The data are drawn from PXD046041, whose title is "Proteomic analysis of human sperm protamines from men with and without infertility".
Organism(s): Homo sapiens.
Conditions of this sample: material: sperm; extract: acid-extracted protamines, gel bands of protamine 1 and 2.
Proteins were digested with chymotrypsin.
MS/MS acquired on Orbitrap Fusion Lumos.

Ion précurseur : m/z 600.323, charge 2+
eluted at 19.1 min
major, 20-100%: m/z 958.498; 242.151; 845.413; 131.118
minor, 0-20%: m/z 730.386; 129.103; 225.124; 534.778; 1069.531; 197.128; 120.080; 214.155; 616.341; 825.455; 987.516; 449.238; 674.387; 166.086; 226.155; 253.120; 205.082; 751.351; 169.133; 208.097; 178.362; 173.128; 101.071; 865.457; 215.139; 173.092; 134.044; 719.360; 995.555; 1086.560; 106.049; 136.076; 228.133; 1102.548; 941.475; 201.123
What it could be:
1. LQIDNARLAAD [99%]
Modifications: none; Chemical formula: C50H86N16O18; Calculated mass: 1198.6306 Da; Intensity explained: 63%; Backbone bonds with an ion: 7 of 10; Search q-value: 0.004; Measured neutral mass: 1198.631 Da; Specificity: one end was not made by the enzyme
Peak assignments: 134.044 y1 +D | 205.082 y2 +A | 616.341 y6 | 730.386 y7 +N | 845.413 y8 +D | 958.498 y9 +I | 1086.560 y10 +Q | 242.151 b2 +LQ | 995.555 b9 | 941.475 y9-17 | 1069.531 y10-17 | 534.778 y10-18(2+) | 225.124 b2-17 | 214.155 a2 | 101.071 imm Q